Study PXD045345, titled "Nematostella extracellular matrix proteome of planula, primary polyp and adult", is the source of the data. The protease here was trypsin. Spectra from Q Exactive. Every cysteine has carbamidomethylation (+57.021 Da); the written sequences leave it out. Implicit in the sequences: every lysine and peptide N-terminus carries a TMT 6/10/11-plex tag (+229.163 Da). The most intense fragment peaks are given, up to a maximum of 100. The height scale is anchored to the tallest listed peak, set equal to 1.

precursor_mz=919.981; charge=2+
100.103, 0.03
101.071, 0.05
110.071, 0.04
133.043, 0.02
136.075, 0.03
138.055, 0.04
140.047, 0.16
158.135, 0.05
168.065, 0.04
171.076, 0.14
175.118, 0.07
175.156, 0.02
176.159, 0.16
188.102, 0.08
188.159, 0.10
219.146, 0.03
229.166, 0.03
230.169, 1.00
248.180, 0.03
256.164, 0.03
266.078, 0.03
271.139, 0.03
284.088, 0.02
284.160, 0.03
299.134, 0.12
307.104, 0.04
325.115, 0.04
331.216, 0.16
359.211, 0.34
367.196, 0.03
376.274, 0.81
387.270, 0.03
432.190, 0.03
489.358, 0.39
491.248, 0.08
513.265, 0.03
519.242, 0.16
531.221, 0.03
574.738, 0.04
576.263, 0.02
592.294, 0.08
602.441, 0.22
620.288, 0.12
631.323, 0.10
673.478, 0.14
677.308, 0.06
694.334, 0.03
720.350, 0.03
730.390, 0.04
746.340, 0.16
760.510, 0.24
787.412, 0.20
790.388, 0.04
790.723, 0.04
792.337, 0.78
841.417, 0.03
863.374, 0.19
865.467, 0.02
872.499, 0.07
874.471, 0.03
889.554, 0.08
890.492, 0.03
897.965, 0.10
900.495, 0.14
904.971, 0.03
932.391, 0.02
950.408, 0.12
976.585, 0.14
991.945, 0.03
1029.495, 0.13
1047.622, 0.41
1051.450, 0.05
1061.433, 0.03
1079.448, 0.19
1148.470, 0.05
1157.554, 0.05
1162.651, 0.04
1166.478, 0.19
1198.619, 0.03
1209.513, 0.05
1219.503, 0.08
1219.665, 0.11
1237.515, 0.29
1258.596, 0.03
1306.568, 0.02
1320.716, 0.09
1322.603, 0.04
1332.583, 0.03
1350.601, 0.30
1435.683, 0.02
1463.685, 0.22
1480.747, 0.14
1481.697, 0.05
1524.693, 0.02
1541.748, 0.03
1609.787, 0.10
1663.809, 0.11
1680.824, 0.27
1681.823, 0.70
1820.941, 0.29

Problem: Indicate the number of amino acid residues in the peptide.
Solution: 13 residues.

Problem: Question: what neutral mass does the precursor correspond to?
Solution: In daltons, 1837.947, from (m/z − 1.00728) × 2.

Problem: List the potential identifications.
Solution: {"ECTGDASESALLK": "confident"}

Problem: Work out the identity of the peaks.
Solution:
  230.169 cleaved tag
  376.274 y1
  792.337 b5
  1047.622 y8
  489.358 y2
  359.211 b1
  1350.601 b11
  1237.515 b10
  760.510 y5
  1463.685 b12
  602.441 y3
  1166.478 b9
  863.374 b6
  1079.448 b8
  331.216 a1
  519.242 b2
  673.478 y4
  1480.747 y12
  976.585 y7
  950.408 b7
  620.288 b3
  1219.665 y10
  1320.716 y11
  889.554 y6
  1219.503 b10-H2O
  592.294 a3
  491.248 a2
  677.308 b4
  1148.470 b9-H2O
  1209.513 a10
  1051.450 a8
  1162.651 y9
  1322.603 a11
  1061.433 b8-H2O
  1332.583 b11-H2O
  932.391 b7-H2O
  1435.683 a12
  133.043 C(cam) immonium

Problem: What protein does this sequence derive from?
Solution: Sodium/potassium-transporting ATPase subunit alpha (NEMVEDRAFT_v1g186331, A7S6M1), residues 474 to 486.

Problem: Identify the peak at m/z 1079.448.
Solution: The signal at m/z 1079.448 corresponds to b8, namely the first 8 residues (ECTGDASE), charge 1+.